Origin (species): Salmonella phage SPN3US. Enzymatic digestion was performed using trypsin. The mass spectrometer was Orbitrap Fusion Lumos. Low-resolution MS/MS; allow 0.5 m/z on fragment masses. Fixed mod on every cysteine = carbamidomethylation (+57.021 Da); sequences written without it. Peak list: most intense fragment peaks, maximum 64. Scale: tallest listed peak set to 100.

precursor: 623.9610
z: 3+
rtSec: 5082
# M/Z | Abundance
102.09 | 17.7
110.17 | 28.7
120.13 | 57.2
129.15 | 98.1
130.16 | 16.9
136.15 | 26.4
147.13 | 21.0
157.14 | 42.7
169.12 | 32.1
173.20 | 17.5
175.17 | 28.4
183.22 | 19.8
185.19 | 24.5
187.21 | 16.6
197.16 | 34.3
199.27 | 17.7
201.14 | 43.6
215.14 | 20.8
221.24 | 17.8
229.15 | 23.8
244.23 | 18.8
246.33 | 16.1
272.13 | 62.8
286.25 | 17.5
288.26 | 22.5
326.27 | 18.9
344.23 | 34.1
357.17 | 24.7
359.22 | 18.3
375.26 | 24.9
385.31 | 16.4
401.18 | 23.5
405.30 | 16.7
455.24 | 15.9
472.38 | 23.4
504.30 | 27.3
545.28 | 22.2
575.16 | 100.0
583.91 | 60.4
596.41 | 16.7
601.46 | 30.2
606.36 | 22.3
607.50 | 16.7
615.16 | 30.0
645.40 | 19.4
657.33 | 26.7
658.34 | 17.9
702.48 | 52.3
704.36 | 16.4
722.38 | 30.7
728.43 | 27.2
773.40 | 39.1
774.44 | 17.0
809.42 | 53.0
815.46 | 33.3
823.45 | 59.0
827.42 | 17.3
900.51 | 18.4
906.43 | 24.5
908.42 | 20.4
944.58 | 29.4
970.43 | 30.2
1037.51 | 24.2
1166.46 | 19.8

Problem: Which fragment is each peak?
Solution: 175.17 -> y1, 375.26 -> y3, 504.30 -> y4, 288.26 -> y5 2+, 722.38 -> y6, 823.45 -> y7, 970.43 -> y8, 1166.46 -> y10, 583.91 -> y10 2+, 657.33 -> y11 2+, 157.14 -> b2, 272.13 -> b3, 385.31 -> b4, 704.36 -> b7, 401.18 -> b8 2+, 900.51 -> b9, 286.25 -> y2-H2O, 129.15 -> a2, 244.23 -> a3, 575.16 -> y5 or b11 2+, 120.13 -> imm. F

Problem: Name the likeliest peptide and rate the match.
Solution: GVDLGDFPVM(+15.99)TFAEAER
Certainty: 99%

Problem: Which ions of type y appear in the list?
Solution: y1, y3, y4, y5, y6, y7, y8, y10 and y11.

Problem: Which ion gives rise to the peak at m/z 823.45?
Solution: The peak at m/z 823.45 comes from y7, that is, the last 7 residues (TFAEAER), charge 1+.